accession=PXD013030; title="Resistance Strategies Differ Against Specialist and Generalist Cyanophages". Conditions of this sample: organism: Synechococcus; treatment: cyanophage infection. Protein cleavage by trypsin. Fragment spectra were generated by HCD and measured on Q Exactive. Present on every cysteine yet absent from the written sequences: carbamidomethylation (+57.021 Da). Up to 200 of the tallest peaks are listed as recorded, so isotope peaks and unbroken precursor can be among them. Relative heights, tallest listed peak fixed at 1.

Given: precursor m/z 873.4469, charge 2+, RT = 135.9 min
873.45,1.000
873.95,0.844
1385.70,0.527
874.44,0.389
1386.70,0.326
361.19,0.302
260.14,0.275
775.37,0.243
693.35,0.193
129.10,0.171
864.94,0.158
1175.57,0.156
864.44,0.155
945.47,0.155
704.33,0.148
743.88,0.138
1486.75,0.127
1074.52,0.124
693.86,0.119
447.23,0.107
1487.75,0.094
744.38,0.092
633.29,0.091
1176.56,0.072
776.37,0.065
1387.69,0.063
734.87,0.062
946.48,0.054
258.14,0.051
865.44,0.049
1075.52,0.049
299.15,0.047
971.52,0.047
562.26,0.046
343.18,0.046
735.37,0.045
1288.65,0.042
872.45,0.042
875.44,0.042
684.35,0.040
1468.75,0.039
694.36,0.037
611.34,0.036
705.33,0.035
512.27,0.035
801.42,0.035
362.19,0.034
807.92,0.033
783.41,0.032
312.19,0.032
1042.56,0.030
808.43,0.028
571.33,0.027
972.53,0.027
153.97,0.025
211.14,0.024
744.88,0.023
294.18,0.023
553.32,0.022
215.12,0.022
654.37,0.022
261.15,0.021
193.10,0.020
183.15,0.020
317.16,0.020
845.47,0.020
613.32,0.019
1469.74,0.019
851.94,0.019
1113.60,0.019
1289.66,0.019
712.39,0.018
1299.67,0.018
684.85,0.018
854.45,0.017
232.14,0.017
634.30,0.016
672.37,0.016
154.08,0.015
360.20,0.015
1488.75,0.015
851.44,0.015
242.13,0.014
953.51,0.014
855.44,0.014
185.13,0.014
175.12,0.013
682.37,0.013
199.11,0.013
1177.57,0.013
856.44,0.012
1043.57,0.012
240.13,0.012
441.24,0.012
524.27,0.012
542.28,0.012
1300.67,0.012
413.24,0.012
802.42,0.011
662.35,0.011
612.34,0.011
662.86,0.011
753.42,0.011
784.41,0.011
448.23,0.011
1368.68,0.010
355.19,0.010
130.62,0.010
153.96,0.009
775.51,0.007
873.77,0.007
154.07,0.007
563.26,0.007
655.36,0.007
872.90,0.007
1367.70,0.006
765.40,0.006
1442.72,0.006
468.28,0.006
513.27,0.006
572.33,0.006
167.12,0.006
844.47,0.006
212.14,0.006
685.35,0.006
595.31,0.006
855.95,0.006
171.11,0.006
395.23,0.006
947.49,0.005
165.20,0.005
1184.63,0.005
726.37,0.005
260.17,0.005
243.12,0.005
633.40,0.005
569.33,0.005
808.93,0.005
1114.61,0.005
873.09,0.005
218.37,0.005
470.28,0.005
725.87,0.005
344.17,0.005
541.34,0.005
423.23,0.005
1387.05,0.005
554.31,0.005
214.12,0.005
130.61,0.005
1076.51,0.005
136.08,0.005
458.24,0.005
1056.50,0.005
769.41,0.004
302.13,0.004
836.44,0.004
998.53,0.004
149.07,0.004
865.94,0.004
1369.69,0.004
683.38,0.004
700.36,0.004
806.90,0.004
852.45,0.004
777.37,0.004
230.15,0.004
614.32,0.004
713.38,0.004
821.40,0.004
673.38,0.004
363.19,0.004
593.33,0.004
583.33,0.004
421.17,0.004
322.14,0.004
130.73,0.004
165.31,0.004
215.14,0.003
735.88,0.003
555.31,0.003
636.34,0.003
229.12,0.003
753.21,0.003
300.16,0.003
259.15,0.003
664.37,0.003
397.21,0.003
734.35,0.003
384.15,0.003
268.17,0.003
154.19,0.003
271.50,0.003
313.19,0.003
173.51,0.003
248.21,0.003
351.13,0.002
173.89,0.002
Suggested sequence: MKTPLTEAVAAADSQGR, 99%
Mods: none
Monoisotopic mass: 1744.8778 Da
Mass error: +0.8 ppm
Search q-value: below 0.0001
Observed mass: 1744.879 Da
Residues whose order the peaks leave open: A8-V9
Fragment ions: 873.45 p(2+); 873.95 p(2+) isotope; 1385.70 y14; 874.44 p(2+) 2nd isotope; 1386.70 y14 isotope; 361.19 b3; 260.14 b2; 775.37 y8; 693.35 y14(2+); 864.94 p-H2O(2+) isotope; 1175.57 y12; 864.44 p-H2O(2+); 945.47 y10; 704.33 y7; 743.88 y15(2+); 1486.75 y15; 1074.52 y11; 693.86 y14(2+) isotope; 447.23 y4; 1487.75 y15 isotope; 744.38 y15(2+) isotope; 633.29 y6; 1176.56 y12 isotope; 776.37 y8 isotope; 1387.69 y14 2nd isotope; 734.87 y15-H2O(2+); 946.48 y10 isotope; 865.44 p-H2O(2+) 2nd isotope; 1075.52 y11 isotope; 971.52 b9; 562.26 y5; 343.18 b3-H2O; 735.37 y15-H2O(2+) isotope; 1288.65 y13; 684.35 y14-H2O(2+); 1468.75 y15-H2O; 694.36 y14(2+) 2nd isotope; 611.34 internal-PLTEAV; 705.33 y7 isotope; 512.27 internal-PLTEA; 801.42 b7; 362.19 b3 isotope; 807.92 y16(2+); 783.41 b7-H2O; 312.19 internal-TPL; 1042.56 b10; 808.43 y16(2+) isotope; 571.33 b5; 972.53 b9 isotope; 211.14 internal-PL; 744.88 y15(2+) 2nd isotope; 294.18 internal-TPL-H2O; 553.32 b5-H2O; 261.15 b2 isotope; 183.15 internal-PL-CO; 1113.60 b11; 1289.66 y13 isotope; 1299.67 b13; 684.85 y14-H2O(2+) isotope; 854.45 b8-H2O; 232.14 y2; 634.30 y6 isotope; 672.37 b6; 360.20 y3; 1488.75 y15 2nd isotope; 242.13 b2-H2O; 953.51 b9-H2O; 175.12 y1; 199.11 internal-TP; 1177.57 y12 2nd isotope; 1043.57 b10 isotope; 441.24 internal-PLTE; 1300.67 b13 isotope; 413.24 internal-TPLT; 802.42 b7 isotope; 612.34 internal-PLTEAV isotope; 448.23 y4 isotope; 1368.68 b14-H2O; 563.26 y5 isotope; 1367.70 y14-H2O; 513.27 internal-PLTEA isotope; 572.33 b5 isotope; 212.14 internal-KT-H2O; 685.35 y14-H2O(2+) 2nd isotope; 171.11 internal-AV; 1184.63 b12; 243.12 b2-NH3; 808.93 y16(2+) 2nd isotope; 1114.61 b11 isotope; 214.12 internal-AAA; 1076.51 y11 2nd isotope; 458.24 b4; 1056.50 y11-H2O; 302.13 internal-TEA; 865.94 p-H2O(2+) 3rd isotope; 1369.69 b14-H2O isotope; 777.37 y8 2nd isotope; 230.15 internal-KT; 215.14 internal-LT; 735.88 y15-H2O(2+) 2nd isotope; 300.16 internal-EAV; 313.19 internal-TPL isotope